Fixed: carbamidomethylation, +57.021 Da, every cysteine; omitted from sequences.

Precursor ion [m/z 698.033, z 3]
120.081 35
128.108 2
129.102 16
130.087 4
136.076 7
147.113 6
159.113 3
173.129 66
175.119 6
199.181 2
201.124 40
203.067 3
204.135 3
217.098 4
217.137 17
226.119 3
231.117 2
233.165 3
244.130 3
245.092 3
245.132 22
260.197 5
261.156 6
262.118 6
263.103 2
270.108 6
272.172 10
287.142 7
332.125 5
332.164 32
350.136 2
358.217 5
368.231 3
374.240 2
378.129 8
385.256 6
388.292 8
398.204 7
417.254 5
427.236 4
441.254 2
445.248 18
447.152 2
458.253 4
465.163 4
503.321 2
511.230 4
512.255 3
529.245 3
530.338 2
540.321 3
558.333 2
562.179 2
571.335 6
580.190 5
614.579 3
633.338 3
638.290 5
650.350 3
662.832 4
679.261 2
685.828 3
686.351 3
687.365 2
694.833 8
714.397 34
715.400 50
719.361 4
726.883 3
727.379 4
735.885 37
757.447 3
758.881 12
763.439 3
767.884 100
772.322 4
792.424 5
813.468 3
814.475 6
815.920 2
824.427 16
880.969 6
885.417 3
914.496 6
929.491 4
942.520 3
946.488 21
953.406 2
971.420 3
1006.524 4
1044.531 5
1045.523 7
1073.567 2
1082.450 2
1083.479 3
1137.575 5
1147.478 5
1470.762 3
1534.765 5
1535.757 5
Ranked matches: {"TVMLIPGDKMNEIM(+15.99)DKLK": "99%"}
Modified residues: oxidation on M14; Explained intensity: 61%; Cleavages seen: 14 of 17; Species: Homo sapiens
Explained peaks: 767.88 is y13^2+ | 173.13 is a2 | 201.12 is b2 | 735.89 is y13-64^2+ | 332.16 is b3 | 245.13 is ML internal | 946.49 is y16^2+ | 445.25 is b4 | 217.14 is ML-28 internal | 129.10 is y1-18 | 824.43 is y14^2+ | 758.88 is y13-18^2+ | 388.29 is y3 | 398.20 is PGDK internal | 270.11 is PGD internal | 880.97 is y15^2+ | 147.11 is y1 | 914.50 is y16-64^2+ | 1535.76 is y13 iso1 | 1137.58 is y9 | 260.20 is y2 | 792.42 is y14-64^2+ | 1534.77 is y13 | 358.22 is MLI internal | 417.25 is a4 | 1006.52 is y8 | 427.24 is b4-18 | 719.36 is y12^2+ | 130.09 is y1-17 | 1470.76 is y13-64 | 650.35 is y5 | 244.13 is DK internal | 540.32 is b5-18 | 529.25 is PGDKM internal | 633.34 is y10^2+ | 763.44 is y6 | 942.52 is y8-64 | 503.32 is y4 | 231.12 is VM internal | 558.33 is b5 | 1073.57 is y9-64 | 530.34 is a5 | 815.92 is y14-17^2+

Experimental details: Source species: Homo sapiens. Protease used: trypsin. The experiment used HCD for fragmentation.